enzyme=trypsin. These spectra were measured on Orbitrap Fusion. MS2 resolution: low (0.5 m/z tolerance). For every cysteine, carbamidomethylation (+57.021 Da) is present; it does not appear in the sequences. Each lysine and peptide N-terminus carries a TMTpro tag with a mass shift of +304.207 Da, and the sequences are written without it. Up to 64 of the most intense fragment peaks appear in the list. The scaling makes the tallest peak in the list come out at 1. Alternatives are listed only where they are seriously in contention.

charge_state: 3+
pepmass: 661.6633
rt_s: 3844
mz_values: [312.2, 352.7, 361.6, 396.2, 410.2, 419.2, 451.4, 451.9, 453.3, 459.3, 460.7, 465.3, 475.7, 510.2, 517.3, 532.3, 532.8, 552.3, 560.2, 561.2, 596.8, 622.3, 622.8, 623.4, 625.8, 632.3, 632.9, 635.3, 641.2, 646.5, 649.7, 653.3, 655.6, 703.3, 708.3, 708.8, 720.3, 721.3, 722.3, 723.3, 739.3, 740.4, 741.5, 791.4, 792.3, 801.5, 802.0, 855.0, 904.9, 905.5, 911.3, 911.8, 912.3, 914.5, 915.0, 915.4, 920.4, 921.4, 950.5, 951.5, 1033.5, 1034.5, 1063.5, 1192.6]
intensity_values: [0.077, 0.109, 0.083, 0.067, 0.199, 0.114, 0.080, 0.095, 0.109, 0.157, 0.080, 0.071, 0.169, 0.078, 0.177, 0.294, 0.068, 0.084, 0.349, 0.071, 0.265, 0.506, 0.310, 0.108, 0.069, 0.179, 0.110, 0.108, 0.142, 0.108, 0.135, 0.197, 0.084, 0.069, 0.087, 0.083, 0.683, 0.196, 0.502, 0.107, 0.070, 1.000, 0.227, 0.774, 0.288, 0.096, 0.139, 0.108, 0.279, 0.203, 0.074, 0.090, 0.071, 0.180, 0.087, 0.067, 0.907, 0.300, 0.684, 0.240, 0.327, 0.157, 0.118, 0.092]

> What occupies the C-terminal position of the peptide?
Arginine [R].

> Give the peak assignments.
b4 (740.4), y7 (920.4), y6 (791.4), b6 (950.5), y5 (720.3), y10 2+ (622.3), b4-H2O (722.3), y4 (560.2), y8 (1033.5), y7 M+1 (921.4), b7 2+ (532.3), y6 M+1 (792.3), b13 2+ (904.9), b8 2+ (596.8), b6 M+1 (951.5), b4 M+1 (741.5), b3 (653.3), y5 M+1 (721.3), b9 2+ (632.3), y8 2+ (517.3), y3 (459.3), y8 M+1 (1034.5), b7 (1063.5), b3-H2O (635.3), b4-H2O M+1 (723.3), y7-H2O 2+ (451.9), b8 (1192.6), precursor-H2O 3+ (655.6), b2 (552.3), y7 2+ (460.7), y2 (312.2), y4 M+1 (561.2), b1 (465.3), y6 2+ (396.2)

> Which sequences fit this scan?
CSTSPLLEACTFHR (firm)

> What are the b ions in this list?
b1, b2, b3, b4, b6, b7, b8, b9 and b13.